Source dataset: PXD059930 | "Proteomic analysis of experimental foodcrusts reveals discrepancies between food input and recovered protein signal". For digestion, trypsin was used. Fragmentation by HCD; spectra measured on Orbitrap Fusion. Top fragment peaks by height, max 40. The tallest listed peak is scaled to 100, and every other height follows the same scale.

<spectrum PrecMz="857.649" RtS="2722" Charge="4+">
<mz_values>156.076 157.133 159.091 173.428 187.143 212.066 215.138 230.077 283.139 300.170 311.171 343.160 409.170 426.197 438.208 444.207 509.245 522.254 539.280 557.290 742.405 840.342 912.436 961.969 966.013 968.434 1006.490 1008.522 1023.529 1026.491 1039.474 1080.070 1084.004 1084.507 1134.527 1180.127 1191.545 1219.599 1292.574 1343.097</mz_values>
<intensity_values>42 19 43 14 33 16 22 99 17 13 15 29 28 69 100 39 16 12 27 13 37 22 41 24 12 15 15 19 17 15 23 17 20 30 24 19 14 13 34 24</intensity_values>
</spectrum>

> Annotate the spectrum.
156.076 = y1 +H, 438.208 = y4 +PGQ, 509.245 = y5 +A, 840.342 = y8 +DES, 968.434 = y9 +K, 1039.474 = y10 +A, 912.436 = y17^2, 961.969 = y18^2 +V, 1026.491 = y19^2 +E, 1084.004 = y20^2 +D, 1134.527 = y21^2 +T, 1191.545 = y22^2 +N, 1292.574 = y24^2 +SD, 1343.097 = y25^2 +T, 230.077 = b2 +DN, 343.160 = b3 +L, 444.207 = b4 +T, 557.290 = b5 +L, 212.066 = b2-18, 426.197 = b4-18, 539.280 = b5-18, 187.143 = int(LT-28), 215.138 = int(LT), 283.139 = int(PGQ), 300.170 = int(LW), 159.091 = imm W, 1084.507 = y20^2 iso1

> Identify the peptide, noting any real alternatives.
#1 DNLTLWTSDNTDEVGDEIKELAKDESAPGQH: very high, 99%

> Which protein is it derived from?
14-3-3 domain-containing protein (BVRB_6g155820, A0A0J8BBQ5, Beta vulgaris), residues 232 to 262.